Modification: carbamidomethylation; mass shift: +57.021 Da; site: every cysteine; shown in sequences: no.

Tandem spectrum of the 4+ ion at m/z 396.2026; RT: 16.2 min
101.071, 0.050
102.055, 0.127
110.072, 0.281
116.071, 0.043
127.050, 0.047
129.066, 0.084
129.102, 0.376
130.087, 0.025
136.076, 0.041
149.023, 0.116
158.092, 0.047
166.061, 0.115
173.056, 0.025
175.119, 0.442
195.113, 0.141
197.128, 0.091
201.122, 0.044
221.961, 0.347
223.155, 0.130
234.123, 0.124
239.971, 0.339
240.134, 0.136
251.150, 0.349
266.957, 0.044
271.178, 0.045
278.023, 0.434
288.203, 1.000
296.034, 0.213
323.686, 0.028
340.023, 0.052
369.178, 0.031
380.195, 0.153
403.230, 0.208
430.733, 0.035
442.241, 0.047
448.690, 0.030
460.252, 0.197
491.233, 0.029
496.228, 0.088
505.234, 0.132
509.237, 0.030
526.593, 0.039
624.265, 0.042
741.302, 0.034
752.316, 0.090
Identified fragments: immonium Q = 101.07, immonium E = 102.06, immonium H = 110.07, y_1-NH3 = 158.09, int(GD) = 173.06, y_1 = 175.12, a_2 = 223.16, b_2 = 251.15, y_2-NH3 = 271.18, y_2 = 288.20, b_3 = 380.20, y_3 = 403.23, y_4-H2O = 442.24, y_4 = 460.25, b_8-H2O++ = 496.23, b_8++ = 505.23, b_4 = 509.24, b_5 = 624.27, b_6 = 752.32
Plausible peptides:
  LHEEDQKEIGDLR | 99%
Modified residues: none
Molecular formula: C66H108N20O25
Calculated monoisotopic mass: 1580.7794 Da
Error: +1.2 ppm
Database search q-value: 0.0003
Organism: Homo sapiens
Residues the ladder does not order: L1-H2, K7-E8

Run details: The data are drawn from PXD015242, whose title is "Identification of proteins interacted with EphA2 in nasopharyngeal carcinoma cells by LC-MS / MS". The specimen is from Homo sapiens. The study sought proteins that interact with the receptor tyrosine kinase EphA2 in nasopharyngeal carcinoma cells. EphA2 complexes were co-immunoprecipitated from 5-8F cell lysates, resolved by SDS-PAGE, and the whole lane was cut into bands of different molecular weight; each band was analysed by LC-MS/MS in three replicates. Sample conditions: strain: 5-8F nasopharyngeal carcinoma cell line; material: cell lysate; health: nasopharyngeal carcinoma; extract: anti-EphA2 co-immunoprecipitate, SDS-PAGE in-gel tryptic digest. Digestion: trypsin. The mass spectrometer used was Q Exactive, with HCD as the fragmentation method.